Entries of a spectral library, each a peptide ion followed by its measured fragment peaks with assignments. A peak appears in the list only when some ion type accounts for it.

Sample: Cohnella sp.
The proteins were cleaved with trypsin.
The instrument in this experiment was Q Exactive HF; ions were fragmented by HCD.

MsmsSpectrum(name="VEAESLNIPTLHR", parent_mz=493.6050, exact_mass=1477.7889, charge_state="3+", peaks=[(102.055, 19, "Imm-E"), (110.072, 8, "Imm-H"), (175.119, 22, "y1+"), (201.123, 50, "a2+"), (211.108, 7, "b2-H2O+"), (229.119, 25, "b2+"), (288.121, 6, "int(AES)"), (312.185, 26, "y5++"), (315.166, 10, "int(SLN)"), (425.260, 6, "y3+"), (526.309, 10, "y4+"), (605.349, 6, "y5-H2O+"), (623.362, 100, "y5+"), (736.446, 7, "y6+"), (850.494, 14, "y7+")])
Posterior probability: 0.99